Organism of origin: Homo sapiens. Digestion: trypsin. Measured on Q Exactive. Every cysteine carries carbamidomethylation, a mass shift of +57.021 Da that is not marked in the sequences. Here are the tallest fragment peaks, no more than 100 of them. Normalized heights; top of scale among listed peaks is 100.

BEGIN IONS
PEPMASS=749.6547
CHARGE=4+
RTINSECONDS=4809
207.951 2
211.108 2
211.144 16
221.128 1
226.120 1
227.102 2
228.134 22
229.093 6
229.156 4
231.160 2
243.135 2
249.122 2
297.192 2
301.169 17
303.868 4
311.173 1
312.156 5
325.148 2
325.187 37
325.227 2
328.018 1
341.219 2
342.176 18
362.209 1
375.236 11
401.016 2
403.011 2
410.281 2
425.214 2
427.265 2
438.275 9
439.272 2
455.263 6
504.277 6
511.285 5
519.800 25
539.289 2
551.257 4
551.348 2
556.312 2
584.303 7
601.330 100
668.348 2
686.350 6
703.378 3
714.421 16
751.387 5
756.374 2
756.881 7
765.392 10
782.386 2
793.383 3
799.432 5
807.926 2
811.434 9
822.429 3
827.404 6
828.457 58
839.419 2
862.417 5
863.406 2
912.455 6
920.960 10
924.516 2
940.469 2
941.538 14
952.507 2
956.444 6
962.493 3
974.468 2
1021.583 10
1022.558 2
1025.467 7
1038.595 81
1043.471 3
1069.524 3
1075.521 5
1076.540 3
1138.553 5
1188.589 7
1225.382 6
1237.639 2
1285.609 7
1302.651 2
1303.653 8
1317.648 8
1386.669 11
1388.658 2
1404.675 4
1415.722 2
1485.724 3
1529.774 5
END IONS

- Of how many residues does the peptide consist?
  Its length is 26 residues.

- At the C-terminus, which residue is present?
  Arginine (R)

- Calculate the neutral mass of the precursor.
  2994.590 Da [(m/z − 1.00728) × 4].

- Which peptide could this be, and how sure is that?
  LNNLTFLYLDHNALESVPLNLPESLR
Est. probability: 99%

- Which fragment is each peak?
  375.236 y3, 504.277 y4, 601.330 y5, 301.169 y5++, 714.421 y6, 828.457 y7, 941.538 y8, 1038.595 y9, 519.800 y9++, 952.507 y17++, 228.134 b2, 342.176 b3, 455.263 b4, 556.312 b5, 703.378 b6, 1529.774 b13, 765.392 b13++, 584.303 y5-NH3, 811.434 y7-NH3, 924.516 y8-NH3, 511.285 y9-NH3++, 211.108 b2-NH3, 325.148 b3-NH3, 686.350 b6-NH3, 799.432 b7-NH3, 962.493 b8-NH3, 756.881 b13-NH3++, 920.960 b16-H2O++, 427.265 a4, 211.144 internal PL, 221.128 internal TF-CO, 227.102 internal PE, 229.093 internal NN, 243.135 internal LE, 249.122 internal TF, 325.187 internal PLN, 341.219 internal LNL, 362.209 internal LTF

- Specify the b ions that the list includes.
  b2, b3, b4, b5, b6 and b13.

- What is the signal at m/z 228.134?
  The ion b2 accounts for m/z 228.134: the first 2 residues (LN), charge 1+.

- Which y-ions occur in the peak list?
  y3, y4, y5, y6, y7, y8, y9 and y17.

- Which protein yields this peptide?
  Mimecan (OGN, P20774), residues 212 to 237.